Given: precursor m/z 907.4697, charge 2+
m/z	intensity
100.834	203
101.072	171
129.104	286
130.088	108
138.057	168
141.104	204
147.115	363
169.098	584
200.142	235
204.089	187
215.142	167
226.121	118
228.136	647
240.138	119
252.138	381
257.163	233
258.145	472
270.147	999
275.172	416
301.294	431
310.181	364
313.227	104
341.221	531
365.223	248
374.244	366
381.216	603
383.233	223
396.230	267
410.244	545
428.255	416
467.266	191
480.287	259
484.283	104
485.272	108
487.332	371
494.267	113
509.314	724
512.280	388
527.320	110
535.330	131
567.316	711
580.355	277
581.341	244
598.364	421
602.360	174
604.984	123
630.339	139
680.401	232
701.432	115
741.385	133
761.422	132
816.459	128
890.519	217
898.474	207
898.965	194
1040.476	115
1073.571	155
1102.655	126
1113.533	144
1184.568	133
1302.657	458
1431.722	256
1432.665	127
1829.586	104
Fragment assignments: y1 (147.115), y2 (275.172), y3 (374.244), y4 (487.332), y5 (602.360), y6 (701.432), y7 (816.459), y9 (1073.571), y11 (1302.657), y12 (1431.722), b2 (169.098), b3 (270.147), b4 (383.233), b5 (512.280), b7 (741.385), b10 (1113.533), y1-H2O (129.104), y1-NH3 (130.088), y2-H2O (257.163), y2-NH3 (258.145), y10-NH3 (1184.568), b3-H2O (252.138), b4-H2O (365.223), b5-H2O (494.267), a2 (141.104), a5 (484.283), parent-H2O 2+ (898.474), parent-NH3 2+ (898.965), internal LVQ (341.221), Imm-Q (101.072)
Assignment: PATLETQEQDVDLVQK
Reliability: 99%
Calculated mass: 1812.9105 Da
Share of listed intensity explained: 49%
Precursor neutral mass: 1812.925 Da
Specificity: one end was not made by the enzyme

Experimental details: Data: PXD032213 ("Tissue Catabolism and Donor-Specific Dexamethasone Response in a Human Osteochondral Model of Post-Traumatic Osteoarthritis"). Taxon: Homo sapiens. Sample details: material: explant culture medium; clinical group: normal (Collins grade 0-1); treatment: mechanical injury + TNF-alpha/IL-6/sIL-6R; dose: 60% strain impact; 25 ng/mL TNF-alpha + 50 ng/mL IL-6 + 250 ng/mL sIL-6R; time: pooled medium days 3-21; medium: low-glucose phenol red-free DMEM. Digestion enzyme: trypsin. Spectra from Q Exactive HF-X, fragmentation method HCD.